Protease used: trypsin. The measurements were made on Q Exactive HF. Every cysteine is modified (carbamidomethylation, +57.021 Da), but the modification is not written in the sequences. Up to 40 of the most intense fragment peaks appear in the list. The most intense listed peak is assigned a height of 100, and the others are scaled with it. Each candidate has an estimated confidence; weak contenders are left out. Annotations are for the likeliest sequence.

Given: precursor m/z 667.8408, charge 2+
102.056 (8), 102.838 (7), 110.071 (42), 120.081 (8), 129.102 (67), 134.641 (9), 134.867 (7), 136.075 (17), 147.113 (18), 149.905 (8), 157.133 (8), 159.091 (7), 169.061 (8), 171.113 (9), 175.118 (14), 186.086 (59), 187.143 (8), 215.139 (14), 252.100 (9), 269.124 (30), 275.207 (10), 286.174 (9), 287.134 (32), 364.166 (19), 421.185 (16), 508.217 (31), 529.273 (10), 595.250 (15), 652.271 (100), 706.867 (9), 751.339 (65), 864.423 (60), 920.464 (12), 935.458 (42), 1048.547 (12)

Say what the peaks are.
ion	m/z
y1	147.113
y3	364.166
y4	421.185
y5	508.217
y6	595.250
y7	652.271
y8	751.339
y9	864.423
y10	935.458
y11	1048.547
b2	186.086
b3	287.134
y1-H2O	129.102
b2-NH3	169.061
b3-H2O	269.124
internal TL-CO	187.143
internal TL	215.139
internal TLA	286.174

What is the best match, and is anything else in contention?
GQTLALVGSSGCGK (firm)

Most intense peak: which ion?
For m/z 652.271, the assignment is y7: the last 7 residues (GSSGCGK), charge 1+.